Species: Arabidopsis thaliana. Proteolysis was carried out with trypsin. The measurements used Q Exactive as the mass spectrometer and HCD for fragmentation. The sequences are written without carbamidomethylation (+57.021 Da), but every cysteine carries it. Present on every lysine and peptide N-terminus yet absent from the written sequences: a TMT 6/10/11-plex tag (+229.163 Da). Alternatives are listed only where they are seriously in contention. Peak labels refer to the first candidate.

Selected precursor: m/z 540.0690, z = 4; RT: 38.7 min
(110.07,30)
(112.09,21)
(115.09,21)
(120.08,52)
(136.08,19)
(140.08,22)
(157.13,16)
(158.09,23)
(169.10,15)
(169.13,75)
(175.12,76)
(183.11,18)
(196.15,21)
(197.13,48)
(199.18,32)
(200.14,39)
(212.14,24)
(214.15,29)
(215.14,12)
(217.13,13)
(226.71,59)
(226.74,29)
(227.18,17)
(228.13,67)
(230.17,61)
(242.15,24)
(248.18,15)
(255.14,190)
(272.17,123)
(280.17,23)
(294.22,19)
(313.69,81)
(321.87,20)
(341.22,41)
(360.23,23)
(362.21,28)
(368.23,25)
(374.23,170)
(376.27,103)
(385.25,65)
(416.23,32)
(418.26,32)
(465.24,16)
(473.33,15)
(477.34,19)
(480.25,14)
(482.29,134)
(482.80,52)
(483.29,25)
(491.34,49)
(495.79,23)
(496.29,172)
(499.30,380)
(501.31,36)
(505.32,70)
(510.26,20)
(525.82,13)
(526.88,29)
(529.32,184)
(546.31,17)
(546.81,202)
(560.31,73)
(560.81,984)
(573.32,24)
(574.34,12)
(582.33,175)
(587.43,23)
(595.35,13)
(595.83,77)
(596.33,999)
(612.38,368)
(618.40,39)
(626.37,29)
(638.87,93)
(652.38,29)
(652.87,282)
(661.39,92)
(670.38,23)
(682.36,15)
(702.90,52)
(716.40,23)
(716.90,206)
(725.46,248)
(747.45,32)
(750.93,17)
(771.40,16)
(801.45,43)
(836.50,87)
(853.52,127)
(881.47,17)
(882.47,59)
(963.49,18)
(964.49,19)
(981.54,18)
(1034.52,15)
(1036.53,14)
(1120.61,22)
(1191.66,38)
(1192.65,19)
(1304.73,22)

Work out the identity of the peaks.
Imm-R-NH3 = 112.09 | Imm-F = 120.08 | y1-NH3 = 158.09 | y1 = 175.12 | int. II-CO = 199.18 | int. IN-CO = 200.14 | int. IQ-CO = 214.15 | int. II = 227.18 | int. IN = 228.13 | whole tag = 230.17 | int. IQ = 242.15 | y2-NH3 = 255.14 | y2 = 272.17 | b1++ = 294.22 | int. IIN = 341.22 | y3-NH3 = 368.23 | b2++ = 374.23 | y3 = 385.25 | b4++ = 496.29 | y4 = 499.30 | b5++ = 560.81 | b1 = 587.43 | y5-NH3 = 595.35 | b6++ = 596.33 | y5 = 612.38 | b7++ = 652.87 | b8++ = 716.90 | y6 = 725.46 | b2 = 747.45 | y7-NH3 = 836.50 | y7 = 853.52 | b5 = 1120.61 | b6 = 1191.66 | b6 M+1 = 1192.65 | b7 = 1304.73

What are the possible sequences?
KCPFEAIQIINLPR
Conf.: firm

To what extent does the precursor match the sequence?
m/z (calc) = 540.0709; error = -3.5 ppm.